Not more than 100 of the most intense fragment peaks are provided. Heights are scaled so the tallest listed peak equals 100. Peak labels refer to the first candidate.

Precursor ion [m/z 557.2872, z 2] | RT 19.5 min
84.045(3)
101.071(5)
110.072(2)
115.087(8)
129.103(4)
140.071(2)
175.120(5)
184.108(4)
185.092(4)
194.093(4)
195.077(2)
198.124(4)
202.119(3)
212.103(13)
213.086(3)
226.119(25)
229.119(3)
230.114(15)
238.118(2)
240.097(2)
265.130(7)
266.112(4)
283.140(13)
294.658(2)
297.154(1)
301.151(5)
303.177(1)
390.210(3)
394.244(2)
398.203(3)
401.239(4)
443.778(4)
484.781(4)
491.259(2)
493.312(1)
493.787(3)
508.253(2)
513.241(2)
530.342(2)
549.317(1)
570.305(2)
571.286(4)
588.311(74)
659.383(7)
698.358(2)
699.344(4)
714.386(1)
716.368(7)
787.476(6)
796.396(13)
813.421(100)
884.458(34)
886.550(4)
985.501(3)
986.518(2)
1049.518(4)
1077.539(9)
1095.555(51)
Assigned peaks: 175.120 (y1); 303.177 (y2); 390.210 (y3); 491.259 (y4); 588.311 (y5); 294.658 (y5²⁺); 716.368 (y6); 813.421 (y7); 884.458 (y8); 985.501 (y9); 230.114 (b2); 301.151 (b3); 398.203 (b4); 570.305 (y5-H2O); 571.286 (y5-NH3); 698.358 (y6-H2O); 699.344 (y6-NH3); 796.396 (y7-NH3); 212.103 (b2-H2O); 213.086 (b2-NH3); 283.140 (b3-H2O); 508.253 (b5-H2O); 101.071 (a1); 202.119 (a2); 198.124 (internal PQ-CO); 226.119 (internal PQ); 297.154 (internal APQ); 84.045 (immonium Q-NH3)
ID: QTAPQPTSQR, probability 0.99
Modifications: none
Calculated monoisotopic mass: 1112.5574 Da
Precursor mass error: +2.2 ppm
Explained intensity: 69%
Bonds covered: 9 of 9
Source protein: Acyl-CoA-binding domain-containing protein 5 (ACBD5, Q5T8D3)
Position in protein: 486-495

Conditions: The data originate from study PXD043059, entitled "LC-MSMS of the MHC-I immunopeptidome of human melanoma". The sample material stems from Homo sapiens. Conditions of this sample: extract: MHC class I immunoprecipitated peptides. No protease was added before measurement. MS used: orbitrap.